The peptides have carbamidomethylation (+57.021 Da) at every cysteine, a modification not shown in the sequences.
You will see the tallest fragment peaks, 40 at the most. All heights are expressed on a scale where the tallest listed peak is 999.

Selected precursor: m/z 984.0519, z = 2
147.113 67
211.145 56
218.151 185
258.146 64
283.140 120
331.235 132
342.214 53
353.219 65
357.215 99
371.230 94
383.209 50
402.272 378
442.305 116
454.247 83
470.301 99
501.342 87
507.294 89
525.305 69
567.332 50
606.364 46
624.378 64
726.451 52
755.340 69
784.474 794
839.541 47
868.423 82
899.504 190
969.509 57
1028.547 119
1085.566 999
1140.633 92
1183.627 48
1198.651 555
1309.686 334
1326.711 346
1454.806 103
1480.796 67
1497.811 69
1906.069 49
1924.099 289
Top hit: VSLGLK(+43.01)QLGEDPWVAIAK - 90%
Mods: carbamylation on K6 | Elemental formula: C90H147N23O26 | Bond coverage: 13 of 17 | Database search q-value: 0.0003 | Organism: Enterobacter cloacae
Assigned peaks: y1+ = 147.113; y2+ = 218.151; internal-SLG = 258.146; y3+ = 331.235; internal-GLK(+43.01) = 342.214; b4+ = 357.215; internal-SLGL = 371.230; internal-PWV = 383.209; y4+ = 402.272; a5+ = 442.305; internal-PWVA = 454.247; b5+ = 470.301; y5+ = 501.342; internal-PWVAI = 567.332; b6-NH3+ = 624.378; y7+ = 784.474; y8+ = 899.504; y9+ = 1028.547; y10+ = 1085.566; b11+ = 1183.627; y11+ = 1198.651; y12-NH3+ = 1309.686; y12+ = 1326.711; y13-NH3+ = 1480.796; y13+ = 1497.811

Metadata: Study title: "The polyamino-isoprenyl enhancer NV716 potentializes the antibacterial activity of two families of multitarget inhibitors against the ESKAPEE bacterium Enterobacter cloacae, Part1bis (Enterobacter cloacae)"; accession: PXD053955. The sample derives from Enterobacter cloacae. Sample details: strain: ATCC 23355; material: cell lysate; extract: streptavidin enrichment of click-labelled proteins. Protein cleavage by trypsin. For these measurements the instrument was Q Exactive Plus. Multiply charged fragments may be listed at their singly charged m/z, since the data were charge-deconvoluted.